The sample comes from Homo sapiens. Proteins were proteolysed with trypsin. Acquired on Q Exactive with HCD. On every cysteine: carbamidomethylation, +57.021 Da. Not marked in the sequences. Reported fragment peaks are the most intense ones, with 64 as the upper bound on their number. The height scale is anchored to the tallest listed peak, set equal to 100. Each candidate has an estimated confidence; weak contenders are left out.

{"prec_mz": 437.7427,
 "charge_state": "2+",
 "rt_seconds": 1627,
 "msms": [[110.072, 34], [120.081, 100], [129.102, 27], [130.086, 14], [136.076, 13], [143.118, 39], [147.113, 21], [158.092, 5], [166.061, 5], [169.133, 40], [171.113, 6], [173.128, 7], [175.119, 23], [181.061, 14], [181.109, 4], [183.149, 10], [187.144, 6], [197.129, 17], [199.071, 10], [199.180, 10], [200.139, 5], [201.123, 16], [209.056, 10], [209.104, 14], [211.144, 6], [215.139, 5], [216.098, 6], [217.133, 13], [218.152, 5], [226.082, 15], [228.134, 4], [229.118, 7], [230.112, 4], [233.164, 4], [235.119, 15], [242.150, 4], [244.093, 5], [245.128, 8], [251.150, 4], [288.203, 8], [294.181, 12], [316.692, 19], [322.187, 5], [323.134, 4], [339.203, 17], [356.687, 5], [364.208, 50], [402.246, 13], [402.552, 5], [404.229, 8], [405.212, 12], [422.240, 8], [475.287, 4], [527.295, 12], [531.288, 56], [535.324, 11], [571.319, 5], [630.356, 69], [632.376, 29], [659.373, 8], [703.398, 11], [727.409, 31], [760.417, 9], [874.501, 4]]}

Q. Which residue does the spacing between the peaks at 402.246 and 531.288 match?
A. Spacing 129.042 -> glutamate (E), residue mass 129.043.

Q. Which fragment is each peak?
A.
* 175.119 = y1+ +R
* 288.203 = y2+ +I
* 402.246 = y3+ +N
* 531.288 = y4+ +E
* 630.356 = y5+ +V
* 727.409 = y6+ +P
* 364.208 = y6++
* 245.128 = b2+ +FP
* 158.092 = y1-NH3+
* 217.133 = a2+
* 120.081 = immonium F

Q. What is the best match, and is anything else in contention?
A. FPVENIR [firm, 99%]

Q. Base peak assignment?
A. m/z 120.081 is due to immonium F, that is, the immonium ion of phenylalanine.

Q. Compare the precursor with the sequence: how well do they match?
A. The calculated value is m/z 437.7427, and the resulting error is 0.0 ppm.

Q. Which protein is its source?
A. Translation factor GUF1, mitochondrial (GUF1, Q8N442), residues 63 to 69.